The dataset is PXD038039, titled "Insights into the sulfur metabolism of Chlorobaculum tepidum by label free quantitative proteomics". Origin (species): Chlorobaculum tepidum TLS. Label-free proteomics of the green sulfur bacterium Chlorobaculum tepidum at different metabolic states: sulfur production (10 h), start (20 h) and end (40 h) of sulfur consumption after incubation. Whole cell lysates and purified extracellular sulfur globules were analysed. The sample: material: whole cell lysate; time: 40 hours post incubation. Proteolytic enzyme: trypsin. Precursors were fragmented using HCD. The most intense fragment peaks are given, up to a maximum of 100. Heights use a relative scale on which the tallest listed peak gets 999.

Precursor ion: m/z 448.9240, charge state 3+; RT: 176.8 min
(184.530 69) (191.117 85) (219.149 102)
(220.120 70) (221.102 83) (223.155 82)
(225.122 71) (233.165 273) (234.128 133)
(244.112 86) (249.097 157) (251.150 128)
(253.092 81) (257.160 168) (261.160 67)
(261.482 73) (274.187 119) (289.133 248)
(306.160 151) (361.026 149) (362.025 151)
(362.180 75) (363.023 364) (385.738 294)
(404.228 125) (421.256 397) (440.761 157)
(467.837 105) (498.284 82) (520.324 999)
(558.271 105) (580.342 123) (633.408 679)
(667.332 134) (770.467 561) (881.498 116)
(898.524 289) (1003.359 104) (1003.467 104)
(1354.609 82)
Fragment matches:
274.187  y(2) +VR
421.256  y(3) +F
520.324  y(4) +V
633.408  y(5) +L
770.467  y(6) +H
385.738  y(6) 2+
898.524  y(7) +Q
257.160  y(2)-NH3
404.228  y(3)-NH3
881.498  y(7)-NH3
558.271  b(4)-NH3
306.160  a(2)
223.155  internal-HL-CO
233.165  internal-FL-CO
251.150  internal-HL
261.160  internal-FL
ID: WFLQHLVFVR
Assignment confidence: almost certain
Mods: none; Precursor mass error: -0.1 ppm; Intensity explained: 61%; Protein: Ribonuclease G (cafA, Q8KAA6); Protein's organism: Chlorobaculum tepidum; Order taken from the database: W1-L3, V9-R10